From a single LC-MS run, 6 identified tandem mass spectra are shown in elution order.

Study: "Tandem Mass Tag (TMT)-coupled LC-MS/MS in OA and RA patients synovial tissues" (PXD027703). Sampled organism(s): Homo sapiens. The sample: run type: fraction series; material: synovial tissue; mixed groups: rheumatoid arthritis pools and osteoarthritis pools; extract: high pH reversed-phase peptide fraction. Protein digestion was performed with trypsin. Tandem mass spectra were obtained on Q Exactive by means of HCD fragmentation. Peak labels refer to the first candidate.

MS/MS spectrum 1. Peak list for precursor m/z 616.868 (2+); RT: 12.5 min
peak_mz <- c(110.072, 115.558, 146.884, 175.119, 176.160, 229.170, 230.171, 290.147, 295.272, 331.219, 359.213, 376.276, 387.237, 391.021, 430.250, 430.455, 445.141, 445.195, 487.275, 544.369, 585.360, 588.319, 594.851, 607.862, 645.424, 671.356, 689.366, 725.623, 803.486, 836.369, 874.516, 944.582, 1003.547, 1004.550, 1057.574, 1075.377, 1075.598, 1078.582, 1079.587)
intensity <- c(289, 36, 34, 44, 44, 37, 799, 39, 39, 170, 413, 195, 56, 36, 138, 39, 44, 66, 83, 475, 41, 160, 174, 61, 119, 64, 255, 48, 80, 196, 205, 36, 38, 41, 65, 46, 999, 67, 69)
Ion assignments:
- 230.17: cleaved tag
- 331.22: a1
- 359.21: b1
- 376.28: y1
- 430.25: b2
- 487.28: b3
- 544.37: y3
- 588.32: b4
- 607.86: parent-H2O^2
- 645.42: y4
- 671.36: b5-H2O
- 689.37: b5
- 803.49: y6
- 874.52: y7
Sequence: [TMT6plex]-EAGTTPAK[TMT6plex] (confident)
Mods: a TMT 6/10/11-plex tag on the N-terminus and a TMT 6/10/11-plex tag on K8
Chemical formula: C48[13C]8H95N11[15N]2O17
Observed mass: 1231.721 Da
Residues whose order the peaks leave open: P6-A7

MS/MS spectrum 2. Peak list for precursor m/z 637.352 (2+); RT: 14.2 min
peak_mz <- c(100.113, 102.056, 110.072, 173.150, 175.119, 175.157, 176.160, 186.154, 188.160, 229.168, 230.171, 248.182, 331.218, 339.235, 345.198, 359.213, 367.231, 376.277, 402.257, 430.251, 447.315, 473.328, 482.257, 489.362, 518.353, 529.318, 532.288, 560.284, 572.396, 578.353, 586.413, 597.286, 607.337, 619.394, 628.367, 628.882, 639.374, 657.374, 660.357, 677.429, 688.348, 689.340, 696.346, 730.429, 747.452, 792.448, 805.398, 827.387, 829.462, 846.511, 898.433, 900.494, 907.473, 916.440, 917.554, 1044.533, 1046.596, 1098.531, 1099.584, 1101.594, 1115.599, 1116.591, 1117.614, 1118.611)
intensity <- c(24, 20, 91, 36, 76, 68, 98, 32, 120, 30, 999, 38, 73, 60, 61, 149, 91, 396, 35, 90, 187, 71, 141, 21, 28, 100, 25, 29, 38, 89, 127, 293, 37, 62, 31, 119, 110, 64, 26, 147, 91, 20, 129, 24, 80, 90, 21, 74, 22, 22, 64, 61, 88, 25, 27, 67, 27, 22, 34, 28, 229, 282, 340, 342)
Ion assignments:
- 110.07: H immonium
- 230.17: cleaved tag
- 339.24: a1
- 367.23: b1
- 376.28: y1
- 447.32: y2
- 482.26: b2
- 578.35: y3
- 597.29: b3
- 677.43: y4
- 696.35: b4
- 792.45: y5
- 827.39: b5
- 898.43: b6
- 907.47: y6
Sequence: [TMT6plex]-HDDVMAK[TMT6plex] (confident)
Mods: a TMT 6/10/11-plex tag on the N-terminus and a TMT 6/10/11-plex tag on K7
Chemical formula: C49[13C]8H94N12[15N]2O16S
Observed mass: 1272.689 Da
Residues whose order the peaks leave open: none

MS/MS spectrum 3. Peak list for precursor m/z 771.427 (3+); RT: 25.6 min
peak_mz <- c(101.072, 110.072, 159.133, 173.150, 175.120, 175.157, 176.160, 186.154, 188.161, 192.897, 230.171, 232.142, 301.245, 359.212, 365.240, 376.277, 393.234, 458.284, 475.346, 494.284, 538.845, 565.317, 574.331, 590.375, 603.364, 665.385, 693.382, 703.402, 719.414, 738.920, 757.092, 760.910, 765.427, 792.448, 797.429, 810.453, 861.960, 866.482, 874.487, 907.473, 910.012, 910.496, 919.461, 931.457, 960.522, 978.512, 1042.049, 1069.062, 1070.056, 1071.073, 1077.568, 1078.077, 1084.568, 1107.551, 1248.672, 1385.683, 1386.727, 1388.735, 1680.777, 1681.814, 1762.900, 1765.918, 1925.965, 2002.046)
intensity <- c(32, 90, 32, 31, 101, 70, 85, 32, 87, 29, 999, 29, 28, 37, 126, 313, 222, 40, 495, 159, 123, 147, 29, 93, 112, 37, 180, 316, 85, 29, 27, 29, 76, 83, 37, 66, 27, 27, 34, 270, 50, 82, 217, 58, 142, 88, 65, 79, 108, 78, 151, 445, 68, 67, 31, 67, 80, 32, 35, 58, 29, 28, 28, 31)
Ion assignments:
- 101.07: Q immonium
- 230.17: cleaved tag
- 365.24: a1
- 376.28: y1
- 393.23: b1
- 475.35: y2
- 494.28: b2
- 538.85: y5^2
- 565.32: b3
- 590.38: y3
- 603.36: y6^2
- 665.39: a4
- 693.38: b4
- 703.40: y8^2
- 719.41: y4
- 760.91: y9^2
- 765.43: parent-H2O^3
- 792.45: b5
- 797.43: b10^2
- 810.45: y10^2
- 861.96: b11^2
- 874.49: y11^2
- 907.47: b6
- 910.01: y12^2
- 919.46: b12^2
- 960.52: y13^2
- 978.51: b7
- 1107.55: b8
Sequence: [TMT6plex]-YTAQVDAEEK[TMT6plex]EDVK[TMT6plex] (confident)
Mods: a TMT 6/10/11-plex tag on the N-terminus, a TMT 6/10/11-plex tag on K10 and a TMT 6/10/11-plex tag on K14
Chemical formula: C93[13C]12H169N20[15N]3O34
Observed mass: 2311.259 Da
Residues whose order the peaks leave open: none

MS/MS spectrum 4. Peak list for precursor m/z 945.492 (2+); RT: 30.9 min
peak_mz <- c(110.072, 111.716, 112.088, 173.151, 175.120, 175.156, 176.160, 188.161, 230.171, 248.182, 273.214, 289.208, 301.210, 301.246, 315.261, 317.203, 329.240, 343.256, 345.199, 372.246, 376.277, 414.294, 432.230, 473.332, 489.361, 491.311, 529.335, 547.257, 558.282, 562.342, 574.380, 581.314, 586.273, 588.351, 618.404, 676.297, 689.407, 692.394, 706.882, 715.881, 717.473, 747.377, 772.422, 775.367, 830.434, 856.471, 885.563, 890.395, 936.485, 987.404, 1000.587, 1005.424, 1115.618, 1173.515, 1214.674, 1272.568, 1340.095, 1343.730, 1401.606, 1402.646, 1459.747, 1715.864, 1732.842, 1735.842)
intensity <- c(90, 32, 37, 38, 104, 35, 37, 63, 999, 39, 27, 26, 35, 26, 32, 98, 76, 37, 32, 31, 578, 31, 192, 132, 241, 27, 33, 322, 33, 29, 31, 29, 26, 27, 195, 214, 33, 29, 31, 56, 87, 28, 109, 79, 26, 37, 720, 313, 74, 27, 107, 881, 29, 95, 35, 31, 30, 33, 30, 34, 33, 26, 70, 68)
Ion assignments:
- 230.17: cleaved tag
- 289.21: a1
- 317.20: b1
- 376.28: y1
- 432.23: b2
- 489.36: y2
- 547.26: b3
- 618.40: y3
- 676.30: b4
- 717.47: y4
- 747.38: a5
- 775.37: b5
- 885.56: y6
- 890.40: b6
- 936.49: parent-H2O^2
- 987.40: b7-H2O
- 1000.59: y7
- 1005.42: b7
- 1115.62: y8
- 1173.52: b9
- 1343.73: y10
Sequence: [TMT6plex]-SDDEVDDPAVELK[TMT6plex] (confident)
Mods: a TMT 6/10/11-plex tag on the N-terminus and a TMT 6/10/11-plex tag on K13
Chemical formula: C75[13C]8H134N16[15N]2O31
Observed mass: 1888.969 Da
Residues whose order the peaks leave open: P8-A9

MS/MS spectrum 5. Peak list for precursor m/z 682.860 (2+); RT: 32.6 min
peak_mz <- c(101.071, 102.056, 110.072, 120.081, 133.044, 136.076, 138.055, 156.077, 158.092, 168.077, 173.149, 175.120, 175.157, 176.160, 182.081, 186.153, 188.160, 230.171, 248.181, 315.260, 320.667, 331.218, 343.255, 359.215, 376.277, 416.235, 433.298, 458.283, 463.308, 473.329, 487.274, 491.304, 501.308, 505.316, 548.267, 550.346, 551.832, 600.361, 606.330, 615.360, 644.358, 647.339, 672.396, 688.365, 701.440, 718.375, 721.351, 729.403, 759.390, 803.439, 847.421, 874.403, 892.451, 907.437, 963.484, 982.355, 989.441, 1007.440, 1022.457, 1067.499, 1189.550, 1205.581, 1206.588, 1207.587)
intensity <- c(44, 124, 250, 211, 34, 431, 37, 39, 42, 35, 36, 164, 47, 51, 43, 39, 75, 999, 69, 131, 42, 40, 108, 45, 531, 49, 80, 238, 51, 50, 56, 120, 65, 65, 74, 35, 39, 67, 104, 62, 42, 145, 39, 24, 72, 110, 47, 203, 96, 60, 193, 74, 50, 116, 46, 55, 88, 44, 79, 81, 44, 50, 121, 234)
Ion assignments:
- 230.17: cleaved tag
- 315.26: a1
- 343.26: b1
- 376.28: y1
- 458.28: b2
- 491.30: y2
- 606.33: y3
- 644.36: b3
- 721.35: y4
- 759.39: b4
- 874.40: b5
- 907.44: y5
- 989.44: b6
- 1022.46: y6
Sequence: [TMT6plex]-IDWDDDK[TMT6plex] (confident)
Mods: a TMT 6/10/11-plex tag on the N-terminus and a TMT 6/10/11-plex tag on K7
Chemical formula: C55[13C]8H95N11[15N]2O20
Observed mass: 1363.705 Da
Residues whose order the peaks leave open: none

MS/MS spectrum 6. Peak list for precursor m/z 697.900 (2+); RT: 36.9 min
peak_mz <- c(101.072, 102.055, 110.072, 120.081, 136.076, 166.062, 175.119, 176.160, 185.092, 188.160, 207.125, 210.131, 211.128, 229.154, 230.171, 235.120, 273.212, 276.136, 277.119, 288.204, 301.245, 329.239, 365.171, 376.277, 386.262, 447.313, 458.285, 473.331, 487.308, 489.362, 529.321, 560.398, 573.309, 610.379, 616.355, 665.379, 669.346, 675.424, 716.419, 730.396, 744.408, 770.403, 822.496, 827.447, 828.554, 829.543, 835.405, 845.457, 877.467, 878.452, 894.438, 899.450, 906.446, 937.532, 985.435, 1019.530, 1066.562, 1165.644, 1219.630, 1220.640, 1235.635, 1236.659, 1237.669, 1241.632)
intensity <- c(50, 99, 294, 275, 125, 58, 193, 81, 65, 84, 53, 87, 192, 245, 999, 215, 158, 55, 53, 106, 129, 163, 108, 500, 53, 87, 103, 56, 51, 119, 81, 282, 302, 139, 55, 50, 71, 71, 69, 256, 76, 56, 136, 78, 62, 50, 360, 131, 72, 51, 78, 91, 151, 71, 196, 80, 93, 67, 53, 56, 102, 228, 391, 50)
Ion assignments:
- 102.06: E immonium
- 120.08: F immonium
- 230.17: cleaved tag
- 301.25: a1
- 329.24: b1
- 376.28: y1
- 458.29: b2
- 489.36: y2
- 560.40: y3
- 573.31: b3
- 675.42: y4
- 822.50: y5
- 835.41: b5
- 878.45: a6
- 906.45: b6
- 937.53: y6
- 1019.53: b7
- 1066.56: y7
Sequence: [TMT6plex]-VEDFDALK[TMT6plex] (confident)
Mods: a TMT 6/10/11-plex tag on the N-terminus and a TMT 6/10/11-plex tag on K8
Chemical formula: C58[13C]8H105N11[15N]2O19
Observed mass: 1393.785 Da
Residues whose order the peaks leave open: none